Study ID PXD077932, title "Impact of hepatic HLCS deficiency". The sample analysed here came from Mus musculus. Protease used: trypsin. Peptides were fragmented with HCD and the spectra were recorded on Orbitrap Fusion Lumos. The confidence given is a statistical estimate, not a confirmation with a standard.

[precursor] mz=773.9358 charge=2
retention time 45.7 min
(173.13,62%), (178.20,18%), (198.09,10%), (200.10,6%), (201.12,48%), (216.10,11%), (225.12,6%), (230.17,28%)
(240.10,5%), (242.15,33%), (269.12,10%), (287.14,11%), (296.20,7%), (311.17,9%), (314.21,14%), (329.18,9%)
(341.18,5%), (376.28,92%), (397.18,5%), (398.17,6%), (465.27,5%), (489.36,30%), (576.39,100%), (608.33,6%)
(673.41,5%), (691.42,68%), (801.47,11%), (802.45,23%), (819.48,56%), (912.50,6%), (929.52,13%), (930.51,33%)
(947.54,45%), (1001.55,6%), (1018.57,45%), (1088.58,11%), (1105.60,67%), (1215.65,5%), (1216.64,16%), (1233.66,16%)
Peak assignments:
y1 376.28
y2 489.36
y3 576.39
y4 691.42
y5 819.48
y6 947.54
y7 1018.57
y8 1105.60
y9 1233.66
b2 201.12
b3 314.21
y4-H2O 673.41
y5-H2O 801.47
y5-NH3 802.45
y6-H2O 929.52
y6-NH3 930.51
y6-H2O++ 465.27
y7-NH3 1001.55
y8-NH3 1088.58
y9-H2O 1215.65
y9-NH3 1216.64
y9-H2O++ 608.33
b3-H2O 296.20
a2 173.13
internal QS-H2O 198.09
internal AQ 200.10
internal QS 216.10
internal IQ 242.15
internal QSA-H2O 269.12
internal QSA 287.14
internal IQS-H2O 311.17
internal IQS 329.18
whole tag 230.17
Best hit: SIIQSAQQDSIK[TMT6plex]
Estimated probability: 99%
Mods: a TMT 6/10/11-plex tag on K12 | Chemical formula: C63[13C]4H116N17[15N]O23 | Theoretical neutral mass: 1545.8565 Da | Bonds covered: 10 of 11 | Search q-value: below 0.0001 | Measured neutral mass: 1545.857 Da